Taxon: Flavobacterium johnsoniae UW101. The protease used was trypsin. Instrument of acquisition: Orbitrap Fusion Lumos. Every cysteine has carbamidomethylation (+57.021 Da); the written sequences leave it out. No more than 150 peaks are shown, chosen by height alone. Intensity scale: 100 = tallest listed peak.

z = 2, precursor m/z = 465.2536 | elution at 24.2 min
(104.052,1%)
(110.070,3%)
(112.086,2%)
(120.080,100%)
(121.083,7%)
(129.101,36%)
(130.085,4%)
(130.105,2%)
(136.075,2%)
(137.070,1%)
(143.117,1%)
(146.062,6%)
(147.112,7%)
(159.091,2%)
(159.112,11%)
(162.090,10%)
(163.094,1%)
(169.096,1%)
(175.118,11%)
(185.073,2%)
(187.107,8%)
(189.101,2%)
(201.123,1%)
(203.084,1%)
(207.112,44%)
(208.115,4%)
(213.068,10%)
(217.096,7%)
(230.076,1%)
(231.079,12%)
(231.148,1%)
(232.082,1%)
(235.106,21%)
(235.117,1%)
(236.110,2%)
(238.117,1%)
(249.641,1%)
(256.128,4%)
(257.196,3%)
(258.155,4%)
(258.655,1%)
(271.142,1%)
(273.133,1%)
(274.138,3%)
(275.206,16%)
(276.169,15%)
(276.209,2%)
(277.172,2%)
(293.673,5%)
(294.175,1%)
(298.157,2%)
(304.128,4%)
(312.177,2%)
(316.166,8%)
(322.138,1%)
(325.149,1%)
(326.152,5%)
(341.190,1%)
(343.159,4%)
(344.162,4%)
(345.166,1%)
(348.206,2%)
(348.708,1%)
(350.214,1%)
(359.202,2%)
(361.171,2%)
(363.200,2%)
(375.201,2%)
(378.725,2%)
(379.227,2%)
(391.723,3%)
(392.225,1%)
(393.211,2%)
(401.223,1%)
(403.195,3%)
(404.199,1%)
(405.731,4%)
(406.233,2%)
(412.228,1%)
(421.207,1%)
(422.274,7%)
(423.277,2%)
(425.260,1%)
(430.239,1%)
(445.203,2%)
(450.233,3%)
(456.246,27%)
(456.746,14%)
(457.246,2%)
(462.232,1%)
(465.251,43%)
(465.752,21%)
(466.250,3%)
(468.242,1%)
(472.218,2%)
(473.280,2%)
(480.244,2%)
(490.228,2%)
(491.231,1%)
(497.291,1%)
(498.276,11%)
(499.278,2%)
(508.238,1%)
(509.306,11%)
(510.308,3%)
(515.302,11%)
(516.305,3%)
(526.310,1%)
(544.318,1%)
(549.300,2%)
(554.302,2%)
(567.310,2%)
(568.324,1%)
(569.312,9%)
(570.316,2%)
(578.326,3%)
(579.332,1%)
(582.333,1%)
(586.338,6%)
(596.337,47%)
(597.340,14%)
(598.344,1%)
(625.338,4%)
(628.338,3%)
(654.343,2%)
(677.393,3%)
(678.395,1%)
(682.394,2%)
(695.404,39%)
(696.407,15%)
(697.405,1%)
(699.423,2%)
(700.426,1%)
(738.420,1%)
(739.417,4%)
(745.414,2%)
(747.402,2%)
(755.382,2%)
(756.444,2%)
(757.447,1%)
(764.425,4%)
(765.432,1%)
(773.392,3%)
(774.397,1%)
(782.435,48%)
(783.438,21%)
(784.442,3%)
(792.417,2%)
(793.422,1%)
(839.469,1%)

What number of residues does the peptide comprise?
Length: 8 residues.

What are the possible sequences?
FSVSSFKK, 0.99

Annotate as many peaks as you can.
* 120.080 = immonium F
* 121.083 = immonium F 13C
* 129.101 = y1-H2O
* 130.085 = y1-NH3
* 130.105 = y1-H2O 13C
* 147.112 = y1
* 159.112 = int(SV-CO)
* 169.096 = int(SV-H2O)
* 187.107 = int(SV)
* 207.112 = a2
* 208.115 = a2 13C
* 217.096 = b2-H2O
* 235.106 = b2
* 236.110 = b2 13C
* 256.128 = int(SVS-H2O)
* 257.196 = y2-H2O
* 274.138 = int(SVS)
* 275.206 = y2
* 276.169 = int(FK)
* 276.209 = y2 13C
* 277.172 = int(FK) 13C
* 304.128 = int(SSF-H2O)
* 316.166 = b3-H2O
* 322.138 = int(SSF)
* 348.206 = y6++
* 348.708 = y6++ 13C
* 361.171 = int(SVSS)
* 363.200 = int(SFK)
* 391.723 = y7++
* 392.225 = y7++ 13C
* 393.211 = a4
* 403.195 = b4-H2O
* 404.199 = b4-H2O 13C
* 421.207 = b4
* 422.274 = y3
* 423.277 = y3 13C
* 450.233 = int(SSFK)
* 456.246 = parent-H2O++
* 456.746 = parent-H2O++ 13C
* 457.246 = parent-H2O++ 13C2
* 480.244 = a5
* 490.228 = b5-H2O
* 491.231 = b5-H2O 13C
* 508.238 = b5
* 509.306 = y4
* 510.308 = y4 13C
* 578.326 = y5-H2O
* 579.332 = y5-H2O 13C
* 596.337 = y5
* 597.340 = y5 13C
* 598.344 = y5 13C2
* 677.393 = y6-H2O
* 678.395 = y6-H2O 13C
* 695.404 = y6
* 696.407 = y6 13C
* 697.405 = y6 13C2
* 764.425 = y7-H2O
* 765.432 = y7-H2O 13C
* 782.435 = y7
* 783.438 = y7 13C
* 784.442 = y7 13C2
Further peaks fit a co-eluting peptide: SKNDITLAEIHR, charge 3, m/z 466.25; its peaks: y1 175.118, y2 312.177, y3 425.260, b4 445.203, y4 554.302, y5 625.338, y6 738.420, y7 839.469